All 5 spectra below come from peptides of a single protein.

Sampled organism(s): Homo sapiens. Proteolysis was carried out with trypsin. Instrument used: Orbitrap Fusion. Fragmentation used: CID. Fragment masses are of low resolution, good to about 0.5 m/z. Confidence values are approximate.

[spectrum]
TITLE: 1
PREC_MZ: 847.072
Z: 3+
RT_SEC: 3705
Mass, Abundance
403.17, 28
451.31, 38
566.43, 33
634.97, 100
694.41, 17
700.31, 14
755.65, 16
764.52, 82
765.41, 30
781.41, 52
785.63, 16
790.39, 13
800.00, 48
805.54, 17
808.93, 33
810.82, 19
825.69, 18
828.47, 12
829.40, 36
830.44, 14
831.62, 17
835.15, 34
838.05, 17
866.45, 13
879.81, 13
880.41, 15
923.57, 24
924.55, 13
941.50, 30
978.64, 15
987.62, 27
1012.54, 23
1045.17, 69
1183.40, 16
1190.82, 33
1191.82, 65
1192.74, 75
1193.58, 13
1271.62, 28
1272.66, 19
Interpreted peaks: b4^2 at 403.17 | y1 at 451.31 | y2 at 566.43 | b9^2 at 634.97 | y3 at 694.41 | b10^2 at 700.31 | b11^2 at 764.52 | y4 at 781.41 | b12^2 at 800.00 | b4 at 805.54 | b13^2 at 879.81 | b14^2 at 923.57 | y5 at 941.50 | b15-H2O^2 at 978.64 | b15^2 at 987.62 | y6 at 1012.54 | b16^2 at 1045.17 | y8 at 1271.62 | y8 iso1 at 1272.66
Plausible peptides:
#1 [+304.2071]-RQTDSSSSDMQAC[+57.0215]SQDK[+304.2071]: 99%

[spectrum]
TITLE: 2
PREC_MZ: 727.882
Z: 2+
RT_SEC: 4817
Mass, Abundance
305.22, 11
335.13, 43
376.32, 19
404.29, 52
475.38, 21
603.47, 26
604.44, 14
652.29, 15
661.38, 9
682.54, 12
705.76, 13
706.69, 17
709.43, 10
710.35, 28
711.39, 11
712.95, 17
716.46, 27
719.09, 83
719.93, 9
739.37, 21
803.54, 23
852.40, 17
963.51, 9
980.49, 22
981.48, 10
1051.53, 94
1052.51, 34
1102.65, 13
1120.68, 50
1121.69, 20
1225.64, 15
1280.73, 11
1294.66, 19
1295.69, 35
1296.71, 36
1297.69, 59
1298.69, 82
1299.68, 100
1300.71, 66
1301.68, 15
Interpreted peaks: y2 at 335.13 | a1 at 376.32 | b1 at 404.29 | b2 at 475.38 | b3 at 603.47 | y5 at 652.29 | b4 at 716.46 | parent-H2O^2 at 719.09 | y6 at 739.37 | b5 at 803.54 | y7 at 852.40 | y8 at 980.49 | y8 iso1 at 981.48 | y9 at 1051.53 | y9 iso1 at 1052.51 | b8-H2O at 1102.65 | b8 at 1120.68 | b8 iso1 at 1121.69 | b9 at 1280.73
Plausible peptides:
#1 [+304.2071]-VAQLSSTEC[+57.0215]R: 99%

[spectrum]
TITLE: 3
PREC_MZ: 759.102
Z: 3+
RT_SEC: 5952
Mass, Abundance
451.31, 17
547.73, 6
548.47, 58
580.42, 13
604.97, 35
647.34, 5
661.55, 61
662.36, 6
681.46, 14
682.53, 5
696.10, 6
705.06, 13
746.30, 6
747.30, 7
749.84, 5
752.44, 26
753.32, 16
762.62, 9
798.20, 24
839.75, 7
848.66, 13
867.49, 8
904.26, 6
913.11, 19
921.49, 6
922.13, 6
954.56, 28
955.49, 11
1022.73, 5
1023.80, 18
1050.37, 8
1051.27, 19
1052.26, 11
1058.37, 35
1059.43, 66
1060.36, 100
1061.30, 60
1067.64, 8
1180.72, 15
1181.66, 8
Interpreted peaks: y1 at 451.31 | b4^2 or b2 at 548.47 | y2 at 580.42 | b5^2 at 604.97 | b6^2 at 661.55 | y3 at 681.46 | y3 iso1 at 682.53 | b7-H2O^2 at 696.10 | b7^2 at 705.06 | y4 at 752.44 | y4 iso1 at 753.32 | b8^2 at 762.62 | b9^2 at 798.20 | b10-H2O^2 at 839.75 | b10^2 at 848.66 | y5 at 867.49 | b11-H2O^2 at 904.26 | y11^2 at 921.49 | y6 at 954.56 | y6 iso1 at 955.49 | y7 at 1067.64 | y8 at 1180.72 | y8 iso1 at 1181.66
Plausible peptides:
#1 [+304.2071]-ENK[+304.2071]DLISDATEK[+304.2071]: 99%

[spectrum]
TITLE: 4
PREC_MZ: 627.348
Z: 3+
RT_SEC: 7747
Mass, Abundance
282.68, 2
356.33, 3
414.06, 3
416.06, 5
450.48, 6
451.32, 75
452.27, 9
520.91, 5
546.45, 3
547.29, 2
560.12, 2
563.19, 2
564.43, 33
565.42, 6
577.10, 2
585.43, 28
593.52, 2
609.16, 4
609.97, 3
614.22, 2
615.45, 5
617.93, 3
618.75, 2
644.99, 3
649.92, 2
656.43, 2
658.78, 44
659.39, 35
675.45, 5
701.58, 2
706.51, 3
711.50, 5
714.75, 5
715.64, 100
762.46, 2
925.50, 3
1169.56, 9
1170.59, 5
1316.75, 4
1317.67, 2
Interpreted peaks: y3^2 at 356.33 | y1 at 451.32 | y1 iso1 at 452.27 | b6^2 at 520.91 | y2 at 564.43 | y2 iso1 at 565.42 | b7^2 at 585.43 | b8-H2O^2 at 649.92 | b8^2 at 658.78 | b3 at 675.45 | b9-H2O^2 at 706.51 | y3 at 711.50 | b9^2 at 715.64 | b4 at 762.46 | b5 at 925.50 | b7 at 1169.56 | b7 iso1 at 1170.59 | b8 at 1316.75
Plausible peptides:
#1 [+304.2071]-QLESYDEFIK[+304.2071]: 99%

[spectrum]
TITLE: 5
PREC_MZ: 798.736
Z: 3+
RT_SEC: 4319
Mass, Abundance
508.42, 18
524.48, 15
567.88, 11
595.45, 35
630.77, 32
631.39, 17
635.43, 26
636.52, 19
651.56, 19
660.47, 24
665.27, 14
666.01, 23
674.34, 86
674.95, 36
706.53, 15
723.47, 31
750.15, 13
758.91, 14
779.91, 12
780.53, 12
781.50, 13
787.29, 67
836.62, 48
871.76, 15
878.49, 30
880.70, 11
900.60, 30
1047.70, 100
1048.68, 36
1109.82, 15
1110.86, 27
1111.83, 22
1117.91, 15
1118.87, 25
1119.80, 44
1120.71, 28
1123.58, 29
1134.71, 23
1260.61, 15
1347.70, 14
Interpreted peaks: y2 at 508.42 | y7^2 at 524.48 | y8^2 at 567.88 | y3 at 595.45 | b8^2 at 630.77 | b3 at 635.43 | b9^2 at 674.34 | y4-NH3 at 706.53 | y4 at 723.47 | y11-H2O^2 at 750.15 | y11^2 at 758.91 | b11^2 at 779.91 | y5 at 836.62 | b5 at 878.49 | y13^2 at 880.70 | b13^2 at 900.60 | y7 at 1047.70 | y7 iso1 at 1048.68 | b7 at 1123.58 | y8 at 1134.71 | b8 at 1260.61 | b9 at 1347.70
Plausible peptides:
#1 [+304.2071]-QSDQDMNHSPNIQSGK[+304.2071]: 99%

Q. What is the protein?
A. Centrosome-associated protein 350 (CEP350, Q5VT06).